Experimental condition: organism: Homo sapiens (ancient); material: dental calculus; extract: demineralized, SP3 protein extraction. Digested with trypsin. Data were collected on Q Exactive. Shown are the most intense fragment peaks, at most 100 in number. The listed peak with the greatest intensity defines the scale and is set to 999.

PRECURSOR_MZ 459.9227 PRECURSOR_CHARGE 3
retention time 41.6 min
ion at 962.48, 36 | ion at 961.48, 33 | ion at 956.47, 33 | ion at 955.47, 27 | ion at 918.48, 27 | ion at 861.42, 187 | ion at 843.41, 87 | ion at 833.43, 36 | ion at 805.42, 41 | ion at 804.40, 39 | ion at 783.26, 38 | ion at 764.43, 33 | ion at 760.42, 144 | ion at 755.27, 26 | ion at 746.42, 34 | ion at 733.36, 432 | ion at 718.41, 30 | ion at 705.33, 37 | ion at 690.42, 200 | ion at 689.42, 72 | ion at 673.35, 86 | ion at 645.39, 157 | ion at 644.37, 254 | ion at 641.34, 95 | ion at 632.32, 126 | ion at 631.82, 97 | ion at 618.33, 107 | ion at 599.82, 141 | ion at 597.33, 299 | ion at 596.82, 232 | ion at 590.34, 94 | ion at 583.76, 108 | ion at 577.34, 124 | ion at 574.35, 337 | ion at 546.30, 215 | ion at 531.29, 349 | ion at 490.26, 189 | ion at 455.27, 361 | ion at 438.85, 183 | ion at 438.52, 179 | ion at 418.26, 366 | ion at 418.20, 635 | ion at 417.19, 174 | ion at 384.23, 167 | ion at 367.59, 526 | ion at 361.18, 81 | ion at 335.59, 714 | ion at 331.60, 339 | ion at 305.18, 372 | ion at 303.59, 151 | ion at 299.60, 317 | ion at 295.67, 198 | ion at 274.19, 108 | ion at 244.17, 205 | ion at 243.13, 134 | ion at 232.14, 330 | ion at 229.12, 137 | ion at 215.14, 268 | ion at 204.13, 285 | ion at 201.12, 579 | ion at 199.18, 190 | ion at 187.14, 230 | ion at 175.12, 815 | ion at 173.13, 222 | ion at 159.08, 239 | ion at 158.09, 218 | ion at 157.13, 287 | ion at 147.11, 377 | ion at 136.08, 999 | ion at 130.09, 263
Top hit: LRNAYDAGVLTGK
Probability: 99%
PTMs: none
Theoretical neutral mass: 1376.7412 Da
Intensity explained: 35%
Measured neutral mass: 1376.746 Da
Stretches of unproven order: L1-N3
Peaks accounted for: 130.09 is y1-NH3; 136.08 is Y immonium; 147.11 is y1; 201.12 is y4-NH3 2+; 204.13 is y2; 305.18 is y3; 384.23 is b3; 418.26 is y4; 455.27 is b4; 574.35 is y6; 590.34 is a5; 618.33 is b5; 645.39 is y7; 733.36 is b6; 760.42 is y8; 804.40 is b7; 833.43 is a8; 843.41 is b8-H2O; 861.42 is b8